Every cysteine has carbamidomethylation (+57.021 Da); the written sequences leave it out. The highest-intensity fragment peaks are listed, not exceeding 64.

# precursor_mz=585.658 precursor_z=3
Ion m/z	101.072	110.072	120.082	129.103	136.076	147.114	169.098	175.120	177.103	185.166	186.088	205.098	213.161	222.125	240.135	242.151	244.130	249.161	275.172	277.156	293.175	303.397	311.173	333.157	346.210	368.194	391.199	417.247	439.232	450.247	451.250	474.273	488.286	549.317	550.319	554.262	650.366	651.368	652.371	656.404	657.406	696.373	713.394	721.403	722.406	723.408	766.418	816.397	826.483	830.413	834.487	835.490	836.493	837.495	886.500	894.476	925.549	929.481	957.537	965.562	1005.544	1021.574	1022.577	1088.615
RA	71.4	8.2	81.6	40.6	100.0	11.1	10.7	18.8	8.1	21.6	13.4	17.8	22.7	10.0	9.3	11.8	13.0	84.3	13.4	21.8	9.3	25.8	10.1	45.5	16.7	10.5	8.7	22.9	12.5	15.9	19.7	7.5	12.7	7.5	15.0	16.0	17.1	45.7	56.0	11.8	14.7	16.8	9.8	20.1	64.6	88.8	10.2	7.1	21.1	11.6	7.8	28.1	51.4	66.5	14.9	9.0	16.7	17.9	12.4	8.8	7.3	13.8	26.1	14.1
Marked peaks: 147.114 y(1), 275.172 y(3), 346.210 y(4), 417.247 y(5), 488.286 y(6), 293.175 y(7)²⁺, 713.394 y(8), 826.483 y(9), 925.549 y(10), 1088.615 y(11), 277.156 b(2), 830.413 b(6), 929.481 b(7), 129.103 y(1)-H2O, 696.373 y(8)-NH3, 249.161 a(2), 240.135 int. PAA, 311.173 int. PAAA, 368.194 int. QPAA, 391.199 int. FDK, 439.232 int. PAAAGA, 554.262 int. YFDK, 101.072 imm(Q), 120.082 imm(F), 136.076 imm(Y)
Peptide candidates:
1. LYFDKYVLQPAAAGAK, confident
Elemental formula: C84H127N19O22; Calculated monoisotopic mass: 1753.9403 Da; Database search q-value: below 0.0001; Protein: ATPase family AAA domain-containing protein 3A homolog (bor, Q9VEX6); Position in protein: 493-508; Stretches of unproven order: L1-Y2, F3-K5, G14-A15

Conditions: The analysed material came from Drosophila melanogaster. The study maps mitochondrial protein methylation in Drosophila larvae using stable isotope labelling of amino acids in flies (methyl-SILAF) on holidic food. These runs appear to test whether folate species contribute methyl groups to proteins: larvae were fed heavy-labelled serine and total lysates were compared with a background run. enzyme=trypsin. Peptides were fragmented with HCD.